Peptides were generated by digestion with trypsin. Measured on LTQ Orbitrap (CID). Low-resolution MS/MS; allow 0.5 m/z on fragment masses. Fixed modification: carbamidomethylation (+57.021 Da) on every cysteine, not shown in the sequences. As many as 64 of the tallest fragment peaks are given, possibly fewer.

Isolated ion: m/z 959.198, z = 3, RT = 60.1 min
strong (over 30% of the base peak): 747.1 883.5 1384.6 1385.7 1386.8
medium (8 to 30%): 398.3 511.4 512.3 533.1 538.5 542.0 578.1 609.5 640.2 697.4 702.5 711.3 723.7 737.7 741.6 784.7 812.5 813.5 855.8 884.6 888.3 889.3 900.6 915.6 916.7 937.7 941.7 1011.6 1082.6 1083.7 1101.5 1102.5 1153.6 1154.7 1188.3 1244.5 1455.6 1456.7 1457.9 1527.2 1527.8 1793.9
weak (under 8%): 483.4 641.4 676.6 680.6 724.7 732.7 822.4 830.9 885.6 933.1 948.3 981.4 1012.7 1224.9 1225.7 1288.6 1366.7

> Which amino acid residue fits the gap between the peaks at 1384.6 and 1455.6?
Gap of 71.0 observed, consistent with residue mass 71.0 for alanine (A).

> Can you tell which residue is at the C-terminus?
That is lysine (K).

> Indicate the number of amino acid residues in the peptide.
The peptide is 29 residues long.

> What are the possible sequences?
RVAALETAAKAPAVAAPADSVNVEALNQK 0.99

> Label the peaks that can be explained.
1384.6 (y13), 1385.7 (y13 M+1), 883.5 (b9), 888.3 (b19 2+), 1082.6 (b11), 812.5 (b8), 1011.6 (b10), 702.5 (y6), 1083.7 (b11 M+1), 1455.6 (y14), 1456.7 (y14 M+1), 640.2 (b6), 915.6 (y8), 1244.5 (b26 2+), 711.3 (b15 2+), 398.3 (b4), 542.0 (b11 2+), 737.7 (b16-H2O 2+), 1101.5 (y10), 511.4 (b5), 1793.9 (y18), 741.6 (b7), 1366.7 (y13-H2O), 981.4 (b21 2+), 830.9 (b18 2+), 1012.7 (b10 M+1), 933.1 (y19 2+), 483.4 (a5)

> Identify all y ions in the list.
y6, y8, y10, y13, y14, y18 and y19.